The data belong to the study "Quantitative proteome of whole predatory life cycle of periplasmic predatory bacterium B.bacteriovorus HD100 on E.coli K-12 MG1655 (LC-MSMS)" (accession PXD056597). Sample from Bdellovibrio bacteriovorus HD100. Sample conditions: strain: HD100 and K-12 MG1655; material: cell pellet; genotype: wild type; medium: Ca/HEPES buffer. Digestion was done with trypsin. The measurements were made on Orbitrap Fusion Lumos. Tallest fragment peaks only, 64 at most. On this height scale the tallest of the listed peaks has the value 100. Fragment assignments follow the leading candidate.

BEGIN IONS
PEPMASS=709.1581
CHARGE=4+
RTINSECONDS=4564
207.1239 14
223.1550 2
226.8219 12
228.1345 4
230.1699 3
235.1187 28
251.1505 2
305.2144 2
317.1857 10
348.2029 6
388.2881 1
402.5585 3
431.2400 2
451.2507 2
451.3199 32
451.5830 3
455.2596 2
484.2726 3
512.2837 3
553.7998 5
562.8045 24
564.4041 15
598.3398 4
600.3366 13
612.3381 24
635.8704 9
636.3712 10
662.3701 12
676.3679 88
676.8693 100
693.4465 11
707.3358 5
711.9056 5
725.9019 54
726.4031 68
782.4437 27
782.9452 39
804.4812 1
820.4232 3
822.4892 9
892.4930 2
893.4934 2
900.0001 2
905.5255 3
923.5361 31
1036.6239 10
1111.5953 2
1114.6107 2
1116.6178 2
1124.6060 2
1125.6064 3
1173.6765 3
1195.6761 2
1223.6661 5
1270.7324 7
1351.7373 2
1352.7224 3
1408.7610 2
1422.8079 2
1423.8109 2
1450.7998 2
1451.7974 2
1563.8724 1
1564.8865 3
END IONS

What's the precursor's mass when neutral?
2832.603 Da, found by subtracting 1.00728 from the m/z and multiplying the difference by 4.

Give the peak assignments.
- 451.3199: y1 +K[+304.2071]
- 564.4041: y2 +I
- 693.4465: y3 +E
- 822.4892: y4 +E
- 923.5361: y5 +T
- 1036.6239: y6 +I
- 1173.6765: y7 +H
- 1270.7324: y8 +P
- 635.8704: y8^2
- 317.1857: b3^2 +[+304.2071]-RGD
- 455.2596: b5^2 +YL
- 512.2837: b7^2 +GG
- 1124.6060: b8 +T
- 562.8045: b8^2
- 1223.6661: b9 +V
- 612.3381: b9^2
- 1351.7373: b10 +Q
- 676.3679: b10^2
- 1450.7998: b11 +V
- 725.9019: b11^2
- 1563.8724: b12 +I
- 782.4437: b12^2
- 804.4812: y4-18
- 905.5255: y5-18
- 892.4930: b5-17
- 553.7998: b8-18^2
- 1195.6761: a9
- 1422.8079: a11
- 207.1239: int(PH-28)
- 223.1550: int(HI-28)
- 228.1345: int(VQ)
- 235.1187: int(PH)
- 251.1505: int(HI)
- 348.2029: int(IPH)
- 707.3358: int(PHITEE)
- 305.2144: intact tag
- 636.3712: y8^2 M+1
- 676.8693: b10^2 M+1
- 726.4031: b11^2 M+1
- 782.9452: b12^2 M+1
- 893.4934: b5-17 M+1
- 1125.6064: b8 M+1
- 1423.8109: a11 M+1
- 1451.7974: b11 M+1

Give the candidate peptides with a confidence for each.
[+304.2071]-RGDYLGGTVQVIPHITEEIK[+304.2071]
Est. probability: 0.99

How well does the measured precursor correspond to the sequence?
By calculation the m/z is 709.1571, which means an error of +1.3 ppm.